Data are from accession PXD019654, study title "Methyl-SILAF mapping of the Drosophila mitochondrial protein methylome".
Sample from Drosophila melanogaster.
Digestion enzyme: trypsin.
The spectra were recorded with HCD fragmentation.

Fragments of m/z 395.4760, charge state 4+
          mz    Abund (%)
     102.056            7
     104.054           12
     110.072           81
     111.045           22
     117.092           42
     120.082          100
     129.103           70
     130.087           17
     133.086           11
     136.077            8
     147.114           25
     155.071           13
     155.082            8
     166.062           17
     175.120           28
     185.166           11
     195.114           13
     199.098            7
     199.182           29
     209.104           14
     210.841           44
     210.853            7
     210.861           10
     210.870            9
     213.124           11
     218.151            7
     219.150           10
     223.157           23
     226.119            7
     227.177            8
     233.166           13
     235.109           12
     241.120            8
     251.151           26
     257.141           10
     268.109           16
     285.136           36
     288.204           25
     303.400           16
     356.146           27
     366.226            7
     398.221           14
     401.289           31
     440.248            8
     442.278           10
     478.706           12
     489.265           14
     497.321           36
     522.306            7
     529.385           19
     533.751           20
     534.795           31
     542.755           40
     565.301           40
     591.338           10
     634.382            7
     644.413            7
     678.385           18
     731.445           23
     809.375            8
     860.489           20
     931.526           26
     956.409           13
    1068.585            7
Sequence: IFHIHAESDKLLR
Probability: 0.99
Calculated mass: 1577.8678 Da | Cleavages seen: 11 of 12 | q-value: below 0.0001 | Precursor neutral mass: 1577.875 Da | Order not fixed by the main ion series: I1-F2
Fragment ions:
* 102.056 = immonium E
* 110.072 = immonium H
* 120.082 = immonium F
* 175.120 = y_1
* 233.166 = a_2
* 288.204 = y_2
* 366.226 = y_6^2
* 398.221 = b_3
* 401.289 = y_3
* 440.248 = y_11^3
* 529.385 = y_4
* 534.795 = y_9^2
* 591.338 = y_10^2
* 644.413 = y_5
* 731.445 = y_6
* 860.489 = y_7
* 931.526 = y_8
* 1068.585 = y_9